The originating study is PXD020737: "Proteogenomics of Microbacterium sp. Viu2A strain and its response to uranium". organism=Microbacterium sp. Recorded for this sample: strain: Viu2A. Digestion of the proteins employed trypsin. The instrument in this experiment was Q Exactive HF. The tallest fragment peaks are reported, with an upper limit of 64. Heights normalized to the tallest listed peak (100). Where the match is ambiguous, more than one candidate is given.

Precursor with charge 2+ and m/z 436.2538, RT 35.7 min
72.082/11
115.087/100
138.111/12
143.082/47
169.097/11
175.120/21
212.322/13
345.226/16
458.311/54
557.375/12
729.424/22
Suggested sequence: AAGDVIVAR
Chance of being right: 99%
Chemical formula: C37H66N12O12; Calculated mass: 870.4923 Da; Mass error: +0.8 ppm; Backbone bonds with an ion: 5 of 8; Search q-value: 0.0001; Precursor neutral mass: 870.493 Da; Order taken from the database: G3-D4, V7-A8
Marked peaks: immonium V (72.082) | a2 (115.087) | b2 (143.082) | y1 (175.120) | y3 (345.226) | y4 (458.311) | y5 (557.375) | y7 (729.424)